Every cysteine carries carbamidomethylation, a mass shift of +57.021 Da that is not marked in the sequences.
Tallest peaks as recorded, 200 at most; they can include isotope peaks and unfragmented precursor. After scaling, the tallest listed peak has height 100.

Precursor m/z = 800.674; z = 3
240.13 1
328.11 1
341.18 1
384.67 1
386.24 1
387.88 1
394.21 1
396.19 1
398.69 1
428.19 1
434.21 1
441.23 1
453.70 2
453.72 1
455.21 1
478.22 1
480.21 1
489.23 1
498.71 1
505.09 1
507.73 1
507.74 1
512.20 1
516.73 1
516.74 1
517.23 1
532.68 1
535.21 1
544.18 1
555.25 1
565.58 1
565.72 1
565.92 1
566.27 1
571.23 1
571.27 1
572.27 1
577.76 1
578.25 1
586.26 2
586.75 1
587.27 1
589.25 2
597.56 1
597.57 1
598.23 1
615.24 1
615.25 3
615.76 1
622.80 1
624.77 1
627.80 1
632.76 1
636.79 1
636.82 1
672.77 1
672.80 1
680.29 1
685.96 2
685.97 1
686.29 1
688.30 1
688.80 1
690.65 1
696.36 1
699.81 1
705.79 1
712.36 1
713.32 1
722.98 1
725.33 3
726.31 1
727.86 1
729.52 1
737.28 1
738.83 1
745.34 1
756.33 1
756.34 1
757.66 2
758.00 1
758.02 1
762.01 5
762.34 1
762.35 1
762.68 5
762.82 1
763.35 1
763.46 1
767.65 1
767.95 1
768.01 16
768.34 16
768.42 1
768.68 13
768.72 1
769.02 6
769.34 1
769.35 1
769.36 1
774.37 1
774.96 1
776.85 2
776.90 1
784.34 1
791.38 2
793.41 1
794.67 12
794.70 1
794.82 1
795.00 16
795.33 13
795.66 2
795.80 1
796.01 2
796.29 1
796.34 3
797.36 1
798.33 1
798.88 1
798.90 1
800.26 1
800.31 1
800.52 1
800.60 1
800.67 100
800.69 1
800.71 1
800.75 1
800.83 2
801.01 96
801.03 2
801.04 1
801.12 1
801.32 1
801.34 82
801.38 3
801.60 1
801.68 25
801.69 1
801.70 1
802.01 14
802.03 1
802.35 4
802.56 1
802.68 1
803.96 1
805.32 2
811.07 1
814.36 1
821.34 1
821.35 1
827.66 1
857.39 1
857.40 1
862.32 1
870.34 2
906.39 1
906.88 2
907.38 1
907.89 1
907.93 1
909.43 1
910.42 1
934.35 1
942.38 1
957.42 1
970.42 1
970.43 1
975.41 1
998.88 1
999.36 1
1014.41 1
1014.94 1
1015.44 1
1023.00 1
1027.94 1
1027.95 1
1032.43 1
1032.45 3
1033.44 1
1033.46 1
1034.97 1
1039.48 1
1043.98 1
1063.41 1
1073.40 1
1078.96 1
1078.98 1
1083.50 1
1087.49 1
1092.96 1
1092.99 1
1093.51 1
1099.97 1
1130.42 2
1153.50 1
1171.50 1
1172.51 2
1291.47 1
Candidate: ESKDKPEIEDVGS(ph)DEEEEKK
P(correct): 90%
Chemical formula: C95H155N24O46P; Calculated monoisotopic mass: 2399.0265 Da; Share of listed intensity explained: 22%; Bonds covered: 10 of 19; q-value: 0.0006; Protein: Heat shock protein HSP 90-alpha A2 (HSP90AA2P, Q14568)
Fragment matches:
  386.24 y3-H2O
  396.19 y6^2
  398.69 b7-H2O^2
  453.70 y7^2
  516.73 y9-H3PO4^2
  517.23 y9-H3PO4^2 isotope
  565.72 y9^2
  566.27 y10-H3PO4^2
  571.27 b5-NH3
  577.76 b10-NH3^2
  615.25 y10^2
  615.76 y10^2 isotope
  672.77 y11^2
  685.96 y17^3
  688.30 y12-H3PO4^2
  688.80 y12-H3PO4^2 isotope
  737.28 y12^2
  756.34 b14-H3PO4^2
  768.01 p-H3PO4^3
  768.34 p-H3PO4^3 isotope
  768.68 p-H3PO4^3 2nd isotope
  769.02 p-H3PO4^3 3rd isotope
  791.38 y6
  794.67 p-H2O^3
  795.00 p-H2O^3 isotope
  795.33 p-H2O^3 2nd isotope
  795.66 p-H2O^3 3rd isotope
  797.36 b7-NH3
  800.69 p^3
  906.39 y7
  906.88 y15^2
  907.38 y15^2 isotope
  907.89 y15^2 2nd isotope
  975.41 y8-H3PO4
  1032.45 y9-H3PO4
  1033.46 y9-H3PO4 isotope
  1039.48 b9-NH3
  1063.41 b18^2
  1073.40 y8
  1083.50 y18-H2O^2
  1130.42 y9

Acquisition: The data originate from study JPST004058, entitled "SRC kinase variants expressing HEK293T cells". The sample is from Homo sapiens. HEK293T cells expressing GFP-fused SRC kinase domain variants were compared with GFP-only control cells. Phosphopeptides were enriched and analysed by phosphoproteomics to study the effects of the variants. Conditions of this sample: strain: HEK293T; material: cell lysate; extract: TiO2 phosphopeptide enrichment; genotype: GFP only (control). Digestion protease: trypsin.